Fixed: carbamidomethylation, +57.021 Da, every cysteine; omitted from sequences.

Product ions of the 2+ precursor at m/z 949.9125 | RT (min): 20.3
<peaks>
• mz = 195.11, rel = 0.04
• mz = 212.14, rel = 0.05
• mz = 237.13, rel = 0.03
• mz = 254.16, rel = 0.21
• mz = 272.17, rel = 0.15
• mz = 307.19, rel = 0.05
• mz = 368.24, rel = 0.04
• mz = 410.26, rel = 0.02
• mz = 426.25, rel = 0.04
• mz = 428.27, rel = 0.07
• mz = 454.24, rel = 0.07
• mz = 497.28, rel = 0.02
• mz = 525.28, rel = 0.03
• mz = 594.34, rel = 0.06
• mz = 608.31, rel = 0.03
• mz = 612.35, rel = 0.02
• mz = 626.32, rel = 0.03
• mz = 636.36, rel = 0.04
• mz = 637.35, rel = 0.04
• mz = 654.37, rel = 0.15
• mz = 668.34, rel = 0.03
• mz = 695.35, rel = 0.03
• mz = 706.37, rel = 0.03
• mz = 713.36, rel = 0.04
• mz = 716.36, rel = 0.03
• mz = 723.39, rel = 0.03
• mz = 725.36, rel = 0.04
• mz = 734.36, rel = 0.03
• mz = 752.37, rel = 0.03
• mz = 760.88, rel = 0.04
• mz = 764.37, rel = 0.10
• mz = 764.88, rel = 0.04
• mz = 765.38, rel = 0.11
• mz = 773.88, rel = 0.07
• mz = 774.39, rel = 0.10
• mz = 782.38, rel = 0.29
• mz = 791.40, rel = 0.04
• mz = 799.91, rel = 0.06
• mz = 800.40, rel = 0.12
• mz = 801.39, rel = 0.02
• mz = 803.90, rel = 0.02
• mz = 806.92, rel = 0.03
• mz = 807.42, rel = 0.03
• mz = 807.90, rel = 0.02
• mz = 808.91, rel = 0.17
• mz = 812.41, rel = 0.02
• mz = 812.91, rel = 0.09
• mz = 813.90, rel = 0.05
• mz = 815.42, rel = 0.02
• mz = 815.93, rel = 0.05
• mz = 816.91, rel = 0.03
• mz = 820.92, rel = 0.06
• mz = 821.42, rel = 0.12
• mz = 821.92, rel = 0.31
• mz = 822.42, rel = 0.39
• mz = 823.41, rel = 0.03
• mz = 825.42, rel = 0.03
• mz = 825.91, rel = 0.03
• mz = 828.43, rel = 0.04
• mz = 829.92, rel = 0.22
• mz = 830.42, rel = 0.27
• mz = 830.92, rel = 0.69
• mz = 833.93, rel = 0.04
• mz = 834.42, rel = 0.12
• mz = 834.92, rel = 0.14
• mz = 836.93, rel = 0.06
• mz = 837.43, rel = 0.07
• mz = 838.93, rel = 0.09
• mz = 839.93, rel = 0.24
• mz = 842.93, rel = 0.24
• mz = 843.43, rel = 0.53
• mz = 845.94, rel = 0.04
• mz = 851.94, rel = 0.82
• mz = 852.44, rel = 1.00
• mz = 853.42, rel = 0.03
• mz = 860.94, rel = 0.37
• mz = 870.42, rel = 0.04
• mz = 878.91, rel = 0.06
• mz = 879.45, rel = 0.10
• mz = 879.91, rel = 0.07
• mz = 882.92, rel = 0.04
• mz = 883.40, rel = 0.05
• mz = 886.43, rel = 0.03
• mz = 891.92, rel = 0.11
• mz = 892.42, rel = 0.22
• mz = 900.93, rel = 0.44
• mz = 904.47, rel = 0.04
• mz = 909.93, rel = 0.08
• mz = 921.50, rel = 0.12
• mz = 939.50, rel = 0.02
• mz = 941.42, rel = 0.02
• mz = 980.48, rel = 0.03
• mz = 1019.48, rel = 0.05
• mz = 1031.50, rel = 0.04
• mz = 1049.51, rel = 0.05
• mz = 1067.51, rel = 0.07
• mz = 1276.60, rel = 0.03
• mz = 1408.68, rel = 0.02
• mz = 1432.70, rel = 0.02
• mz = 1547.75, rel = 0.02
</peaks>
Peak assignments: 272.17 (y2+ +PR), 428.27 (y3+ +R), 654.37 (y5+ +PE), 1019.48 (y8+ +PTS[Phospho]), 254.16 (b2+ +RP), 454.24 (b4+ +AE), 525.28 (b5+ +A), 626.32 (b6+ +T), 713.36 (b7+ +S), 410.26 (y3-H2O+), 636.36 (y5-H2O+), 637.35 (y5-NH3+), 723.39 (y6-H3PO4+), 921.50 (y8-H3PO4+), 237.13 (b2-NH3+), 307.19 (b3-H2O+), 608.31 (b6-H2O+), 695.35 (b7-H2O+), 782.38 (b8-H3PO4+), 980.48 (b10-H3PO4+), 426.25 (a4+), 497.28 (a5+), 900.93 (parent-H3PO4++)
Potential peptides:
* RPAEATSS[Phospho]PTS[Phospho]PERPR: leaning, 80%
* RPAEATSSPT[Phospho]S[Phospho]PERPR: doubtful, 15%
Localization is not certain.
Organism: Homo sapiens; Observed mass: 1897.810 Da

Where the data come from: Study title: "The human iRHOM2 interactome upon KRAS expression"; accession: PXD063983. The biological material was derived from Homo sapiens. Recorded for this sample: material: cells (anti-HA immunoprecipitate); genotype: empty vector; treatment: GFP control; medium: DMEM high glucose with 10% FBS; extract: anti-HA pull-down, on-bead tryptic digest. Enzyme used for proteolysis: trypsin. Spectra from Q Exactive, fragmentation method HCD.